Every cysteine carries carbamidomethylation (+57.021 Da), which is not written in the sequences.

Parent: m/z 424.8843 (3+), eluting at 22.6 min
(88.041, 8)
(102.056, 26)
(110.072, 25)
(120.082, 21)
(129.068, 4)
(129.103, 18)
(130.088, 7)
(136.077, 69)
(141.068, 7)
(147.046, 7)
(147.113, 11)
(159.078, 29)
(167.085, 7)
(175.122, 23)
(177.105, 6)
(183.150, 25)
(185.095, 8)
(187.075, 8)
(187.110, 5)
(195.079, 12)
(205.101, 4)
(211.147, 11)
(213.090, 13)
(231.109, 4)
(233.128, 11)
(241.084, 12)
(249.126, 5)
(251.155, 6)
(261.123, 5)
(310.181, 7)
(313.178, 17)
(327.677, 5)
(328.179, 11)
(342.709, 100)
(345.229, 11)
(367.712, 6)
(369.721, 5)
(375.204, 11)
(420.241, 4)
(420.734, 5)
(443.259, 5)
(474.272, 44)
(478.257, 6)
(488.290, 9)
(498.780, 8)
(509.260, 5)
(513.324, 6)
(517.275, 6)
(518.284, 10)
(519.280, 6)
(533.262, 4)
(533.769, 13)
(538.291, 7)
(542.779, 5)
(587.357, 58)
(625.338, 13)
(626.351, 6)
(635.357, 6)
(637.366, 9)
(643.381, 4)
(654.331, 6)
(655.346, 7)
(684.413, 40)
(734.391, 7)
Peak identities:
- 102.06: a(1)
- 110.07: imm H
- 120.08: imm F
- 129.10: y(1)-18
- 130.09: y(1)-17
- 147.11: y(1)
- 241.08: b(2)-18
- 313.18: y(5)^2+
- 369.72: y(6)^2+
- 375.20: y(3)
- 443.26: y(7)^2+
- 488.29: y(4)
- 498.78: y(8)-18^2+
Peptide matches:
#1 EEEFIHINNK | 95%
Monoisotopic mass: 1271.6146 Da
Error: +12.9 ppm
Matched intensity: 20%
Cleavages seen: 6 of 9
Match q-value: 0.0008
Measured neutral mass: 1271.631 Da

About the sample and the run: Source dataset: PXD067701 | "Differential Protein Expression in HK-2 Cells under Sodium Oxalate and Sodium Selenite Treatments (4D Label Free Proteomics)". The sample analysed here came from Homo sapiens. Conditions of this sample: strain: HK-2; material: cells. Proteolysis was carried out with trypsin. Tandem mass spectra were obtained on Q Exactive by means of HCD fragmentation.